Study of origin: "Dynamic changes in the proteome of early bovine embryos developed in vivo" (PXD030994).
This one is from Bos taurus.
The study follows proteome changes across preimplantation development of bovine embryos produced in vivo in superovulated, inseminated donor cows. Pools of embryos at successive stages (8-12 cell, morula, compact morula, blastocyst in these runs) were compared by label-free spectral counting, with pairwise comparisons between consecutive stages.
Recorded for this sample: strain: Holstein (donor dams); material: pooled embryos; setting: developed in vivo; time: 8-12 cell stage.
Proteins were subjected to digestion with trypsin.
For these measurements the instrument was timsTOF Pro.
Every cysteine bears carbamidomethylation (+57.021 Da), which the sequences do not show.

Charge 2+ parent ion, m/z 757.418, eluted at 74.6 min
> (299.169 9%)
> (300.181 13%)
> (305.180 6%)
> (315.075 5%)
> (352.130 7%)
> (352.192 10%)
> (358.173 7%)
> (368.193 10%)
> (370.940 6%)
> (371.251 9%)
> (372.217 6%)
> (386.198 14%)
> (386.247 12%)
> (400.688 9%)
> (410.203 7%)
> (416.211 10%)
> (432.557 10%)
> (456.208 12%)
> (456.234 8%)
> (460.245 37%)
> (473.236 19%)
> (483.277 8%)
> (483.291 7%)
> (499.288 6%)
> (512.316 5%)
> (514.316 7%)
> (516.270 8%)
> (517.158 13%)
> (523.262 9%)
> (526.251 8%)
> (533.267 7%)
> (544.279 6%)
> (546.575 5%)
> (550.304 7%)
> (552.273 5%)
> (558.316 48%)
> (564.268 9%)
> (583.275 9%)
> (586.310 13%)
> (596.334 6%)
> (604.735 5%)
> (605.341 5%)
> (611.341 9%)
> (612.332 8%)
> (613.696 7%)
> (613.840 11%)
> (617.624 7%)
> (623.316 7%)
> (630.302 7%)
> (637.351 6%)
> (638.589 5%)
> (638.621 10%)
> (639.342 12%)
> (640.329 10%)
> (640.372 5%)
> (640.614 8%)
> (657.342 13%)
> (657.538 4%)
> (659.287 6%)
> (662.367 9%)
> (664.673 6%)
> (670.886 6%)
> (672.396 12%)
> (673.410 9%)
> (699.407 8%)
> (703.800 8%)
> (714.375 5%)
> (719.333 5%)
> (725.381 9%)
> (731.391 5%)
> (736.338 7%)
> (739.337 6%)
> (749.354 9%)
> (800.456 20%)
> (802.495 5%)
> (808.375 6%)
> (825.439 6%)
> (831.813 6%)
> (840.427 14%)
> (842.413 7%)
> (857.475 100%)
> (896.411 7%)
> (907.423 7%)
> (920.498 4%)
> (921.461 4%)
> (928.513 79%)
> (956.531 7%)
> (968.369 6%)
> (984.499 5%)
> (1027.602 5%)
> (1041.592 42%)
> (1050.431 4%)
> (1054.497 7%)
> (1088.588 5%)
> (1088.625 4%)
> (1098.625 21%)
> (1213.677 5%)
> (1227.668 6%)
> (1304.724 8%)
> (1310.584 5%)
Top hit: SSLQGLAGQIVGEVR
Probability: 99%
Also possible: none found
Calculated monoisotopic mass: 1512.8260 Da | Explained intensity: 46% | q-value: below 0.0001 | Protein: Regulator of microtubule dynamics protein 3 (RMDN3, Q1JQC5) | Protein positions: 112-126
Matched peaks:
299.169: internal-LQG
386.198: y3-NH3
416.211: b4
456.208: b5-NH3
460.245: y4
473.236: b5
558.316: a6
586.310: b6
613.840: y12^2+
639.342: b7-H2O
640.329: b7-NH3
657.342: b7
672.396: y6
714.375: b8
800.456: y7
857.475: y8
928.513: y9
1041.592: y10
1098.625: y11